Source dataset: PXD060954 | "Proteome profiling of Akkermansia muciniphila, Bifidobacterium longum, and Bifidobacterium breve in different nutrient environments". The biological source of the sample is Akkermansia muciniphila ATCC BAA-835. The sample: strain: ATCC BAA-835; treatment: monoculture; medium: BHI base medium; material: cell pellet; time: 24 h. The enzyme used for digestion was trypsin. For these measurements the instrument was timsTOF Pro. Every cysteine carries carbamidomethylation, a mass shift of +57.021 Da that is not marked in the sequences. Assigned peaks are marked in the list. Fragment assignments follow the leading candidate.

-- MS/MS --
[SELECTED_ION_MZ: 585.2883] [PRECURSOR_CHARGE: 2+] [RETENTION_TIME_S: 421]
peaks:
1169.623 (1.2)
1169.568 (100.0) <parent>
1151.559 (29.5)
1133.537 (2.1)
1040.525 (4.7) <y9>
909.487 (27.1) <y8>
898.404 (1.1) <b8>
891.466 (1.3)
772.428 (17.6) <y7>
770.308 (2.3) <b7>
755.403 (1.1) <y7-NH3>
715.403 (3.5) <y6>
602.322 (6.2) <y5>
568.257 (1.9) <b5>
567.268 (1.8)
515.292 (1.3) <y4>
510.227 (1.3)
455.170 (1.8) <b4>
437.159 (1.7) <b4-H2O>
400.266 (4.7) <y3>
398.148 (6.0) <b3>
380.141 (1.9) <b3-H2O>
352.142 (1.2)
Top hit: EMHGLSDKPR
Conf.: 99%
Calculated monoisotopic mass: 1168.5659 Da
Precursor mass error: -3.3 ppm
Explained intensity: 83%
Protein match: DNA-directed RNA polymerase subunit beta' (rpoC, B2UQY1)
Residues: 9-18
Observed mass: 1168.562 Da